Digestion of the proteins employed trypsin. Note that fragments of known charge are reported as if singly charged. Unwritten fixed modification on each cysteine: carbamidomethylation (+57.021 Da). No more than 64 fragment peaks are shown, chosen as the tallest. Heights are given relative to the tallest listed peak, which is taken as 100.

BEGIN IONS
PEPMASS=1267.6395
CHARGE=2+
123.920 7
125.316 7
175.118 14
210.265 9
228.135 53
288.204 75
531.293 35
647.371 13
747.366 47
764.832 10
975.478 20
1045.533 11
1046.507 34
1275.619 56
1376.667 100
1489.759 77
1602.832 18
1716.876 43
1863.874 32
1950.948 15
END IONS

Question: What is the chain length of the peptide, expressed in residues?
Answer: Residue count: 23.

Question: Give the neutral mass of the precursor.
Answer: Using (m/z − 1.00728) × 2, the mass is 2533.264 Da.

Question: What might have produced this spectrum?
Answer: VQVEQSFNLLTTQALDSEGADIR, probability 99%

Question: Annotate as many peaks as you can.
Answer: 1376.667 = y13 | 1489.759 = y14 | 288.204 = y2 | 1275.619 = y12 | 228.135 = b2 | 747.366 = y7 | 1716.876 = y16 | 531.293 = y5 | 1046.507 = y10 | 975.478 = y9 | 1602.832 = y15 | 175.118 = y1 | 1045.533 = b9